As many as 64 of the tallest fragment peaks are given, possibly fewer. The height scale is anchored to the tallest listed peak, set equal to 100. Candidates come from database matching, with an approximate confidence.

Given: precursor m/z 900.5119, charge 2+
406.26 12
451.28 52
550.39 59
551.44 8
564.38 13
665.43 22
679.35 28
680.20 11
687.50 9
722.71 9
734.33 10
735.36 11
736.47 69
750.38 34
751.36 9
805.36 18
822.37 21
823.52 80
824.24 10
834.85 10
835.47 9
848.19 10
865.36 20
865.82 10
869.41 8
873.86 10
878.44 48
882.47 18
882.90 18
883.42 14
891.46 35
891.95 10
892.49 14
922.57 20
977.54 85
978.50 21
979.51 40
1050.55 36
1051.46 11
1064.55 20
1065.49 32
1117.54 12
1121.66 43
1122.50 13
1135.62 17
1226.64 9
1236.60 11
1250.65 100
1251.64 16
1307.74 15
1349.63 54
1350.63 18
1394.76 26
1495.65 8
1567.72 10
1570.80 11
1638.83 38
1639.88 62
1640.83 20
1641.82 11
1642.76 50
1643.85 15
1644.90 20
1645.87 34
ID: [TMTpro]-TSWAQVSADVK[TMTpro]
Match confidence: high, 99%
Other candidates: none in contention
Calculated monoisotopic mass: 1799.0074 Da
Explained intensity: 61%
Bond coverage: 10 of 10
From protein: Putative secreted solute-binding protein (KY5_3679c, A0A291QB37)
Species: Streptomyces formicae
Precursor neutral mass: 1799.009 Da
Ion assignments:
ion	m/z
b9+	1250.65
b6+	977.54
y5+	823.52
y4+	736.47
y2+	550.39
b10+	1349.63
y1+	451.28
b5+	878.44
y8+	1121.66
y7+	1050.55
parent-H2O++	891.46
b4+	750.38
b3+	679.35
y10+	1394.76
y3+	665.43
b6+ isotope	978.50
b7+	1064.55
y6+	922.57
b10+ isotope	1350.63
b8+	1135.62
b9+ isotope	1251.64
y9+	1307.74
y8+ isotope	1122.50
b8-H2O+	1117.54
b1+	406.26
b3+ isotope	680.20
y7+ isotope	1051.46
b4+ isotope	751.36
y2+ isotope	551.44

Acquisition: Taxon: Streptomyces formicae. The sample: material: whole-cell biomass; medium: SFM agar; time: 5 days growth. Proteolytic enzyme: trypsin. Acquisition: CID on Orbitrap Eclipse. Fragment m/z values are accurate only to about 0.5.